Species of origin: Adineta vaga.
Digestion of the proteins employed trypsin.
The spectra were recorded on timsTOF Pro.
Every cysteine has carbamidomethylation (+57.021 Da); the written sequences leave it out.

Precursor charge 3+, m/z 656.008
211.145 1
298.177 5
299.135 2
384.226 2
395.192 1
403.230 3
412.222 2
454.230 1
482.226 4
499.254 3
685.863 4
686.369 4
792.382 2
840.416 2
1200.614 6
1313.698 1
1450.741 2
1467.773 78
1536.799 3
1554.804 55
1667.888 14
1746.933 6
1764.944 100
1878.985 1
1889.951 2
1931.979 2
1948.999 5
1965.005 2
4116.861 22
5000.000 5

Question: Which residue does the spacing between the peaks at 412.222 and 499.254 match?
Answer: Gap of 87.032 observed, consistent with residue mass 87.032 for serine (S).

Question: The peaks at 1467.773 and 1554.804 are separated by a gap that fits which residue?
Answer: The step is 87.031; serine (S) has residue mass 87.032 and matches it.

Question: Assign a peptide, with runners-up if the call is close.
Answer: SNPLSPGLGFRPQPEVDR (very strong, 99%)

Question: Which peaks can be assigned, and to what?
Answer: 211.145 [int PL] | 298.177 [int PLS] | 299.135 [b3] | 384.226 [a4] | 395.192 [b4-NH3] | 412.222 [b4] | 454.230 [int QPEV] | 482.226 [b5-NH3] | 499.254 [b5] | 685.863 [y12²⁺] | 686.369 [y12²⁺ iso1] | 840.416 [y7] | 1200.614 [y10] | 1313.698 [y11] | 1450.741 [y13-NH3] | 1467.773 [y13] | 1536.799 [y14-H2O] | 1554.804 [y14] | 1667.888 [y15] | 1746.933 [y16-H2O] | 1764.944 [y16] | 1878.985 [y17]

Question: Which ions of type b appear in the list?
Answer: b3, b4 and b5.

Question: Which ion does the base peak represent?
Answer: m/z 1764.944 is identified as y16, representing the last 16 residues (PLSPGLGFRPQPEVDR), charge 1+.

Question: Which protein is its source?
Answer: Uncharacterized protein (EDS130_LOCUS16395, A0A814IZQ0, Adineta ricciae), residues 75 to 92; it is shared, with other genes numbering 1.

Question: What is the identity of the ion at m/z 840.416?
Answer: The ion y7 accounts for m/z 840.416: the last 7 residues (PQPEVDR), charge 1+.